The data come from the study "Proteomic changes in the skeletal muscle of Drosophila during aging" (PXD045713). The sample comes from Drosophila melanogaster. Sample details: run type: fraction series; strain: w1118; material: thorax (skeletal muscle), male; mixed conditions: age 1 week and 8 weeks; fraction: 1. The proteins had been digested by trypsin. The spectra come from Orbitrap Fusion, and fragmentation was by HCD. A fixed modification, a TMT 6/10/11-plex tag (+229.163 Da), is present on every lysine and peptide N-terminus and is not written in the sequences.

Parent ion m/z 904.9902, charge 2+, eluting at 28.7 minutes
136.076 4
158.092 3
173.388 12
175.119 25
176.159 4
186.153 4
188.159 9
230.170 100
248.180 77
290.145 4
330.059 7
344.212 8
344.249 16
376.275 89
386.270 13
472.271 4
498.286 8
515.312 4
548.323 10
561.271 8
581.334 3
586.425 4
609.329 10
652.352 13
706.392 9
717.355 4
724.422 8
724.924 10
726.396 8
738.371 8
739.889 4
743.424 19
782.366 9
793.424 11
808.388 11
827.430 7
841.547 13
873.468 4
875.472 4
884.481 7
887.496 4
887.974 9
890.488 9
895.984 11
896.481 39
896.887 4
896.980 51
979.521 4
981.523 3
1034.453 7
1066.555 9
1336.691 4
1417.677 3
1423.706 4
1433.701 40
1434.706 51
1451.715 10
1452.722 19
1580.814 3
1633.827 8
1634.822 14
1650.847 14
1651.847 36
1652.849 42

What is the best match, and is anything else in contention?
1. REVESSVSSAGDK	99%

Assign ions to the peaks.
230.170 [cleaved tag]; 376.275 [y_1]; 1434.706 [b_12 iso1]; 896.980 [p-NH3^2+ iso1]; 1433.701 [b_12]; 896.481 [p-NH3^2+]; 743.424 [b_4]; 386.270 [b_1]; 895.984 [p-H2O^2+]; 793.424 [y_6]; 548.323 [y_3]; 1066.555 [y_9]; 706.392 [y_5]; 726.396 [b_4-NH3]; 498.286 [b_2-NH3]; 515.312 [b_2]; 717.355 [b_12^2+]; 875.472 [y_7-NH3]; 979.521 [y_8]; 1423.706 [y_12]

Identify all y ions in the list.
y1, y3, y5, y6, y8, y9 and y12.

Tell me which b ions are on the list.
b1, b2, b4 and b12.